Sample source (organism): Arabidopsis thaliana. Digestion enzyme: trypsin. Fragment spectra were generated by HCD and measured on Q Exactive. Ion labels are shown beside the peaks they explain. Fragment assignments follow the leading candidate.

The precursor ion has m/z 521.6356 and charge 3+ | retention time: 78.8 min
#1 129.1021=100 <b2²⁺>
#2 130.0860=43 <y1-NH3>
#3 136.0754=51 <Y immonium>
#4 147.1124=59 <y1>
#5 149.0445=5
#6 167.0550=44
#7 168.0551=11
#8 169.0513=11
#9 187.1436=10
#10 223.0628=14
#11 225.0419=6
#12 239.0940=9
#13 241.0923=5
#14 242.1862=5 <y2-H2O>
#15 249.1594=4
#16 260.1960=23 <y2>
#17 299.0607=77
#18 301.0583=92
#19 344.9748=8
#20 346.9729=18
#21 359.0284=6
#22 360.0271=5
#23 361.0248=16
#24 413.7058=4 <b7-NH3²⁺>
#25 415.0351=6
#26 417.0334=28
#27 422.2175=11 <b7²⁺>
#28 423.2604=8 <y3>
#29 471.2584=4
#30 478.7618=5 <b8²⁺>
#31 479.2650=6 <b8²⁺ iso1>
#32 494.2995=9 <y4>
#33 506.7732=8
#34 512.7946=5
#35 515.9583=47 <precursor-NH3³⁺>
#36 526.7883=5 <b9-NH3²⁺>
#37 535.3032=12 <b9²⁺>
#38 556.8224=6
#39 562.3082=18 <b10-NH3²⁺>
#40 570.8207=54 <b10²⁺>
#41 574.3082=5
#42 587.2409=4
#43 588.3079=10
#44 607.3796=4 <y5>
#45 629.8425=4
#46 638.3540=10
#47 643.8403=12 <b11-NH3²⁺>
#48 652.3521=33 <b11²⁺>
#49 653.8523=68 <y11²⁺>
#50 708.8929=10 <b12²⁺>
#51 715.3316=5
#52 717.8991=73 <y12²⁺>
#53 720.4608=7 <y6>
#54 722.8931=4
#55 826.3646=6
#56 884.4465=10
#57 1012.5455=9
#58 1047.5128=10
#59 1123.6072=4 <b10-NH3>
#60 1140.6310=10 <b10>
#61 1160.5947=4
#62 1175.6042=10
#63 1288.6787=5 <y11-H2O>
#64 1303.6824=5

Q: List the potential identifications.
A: {"KKGEREDLIAYLK": "99%"}

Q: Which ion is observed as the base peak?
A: The ion b2²⁺ accounts for m/z 129.1021: the first 2 residues (KK), charge 2+.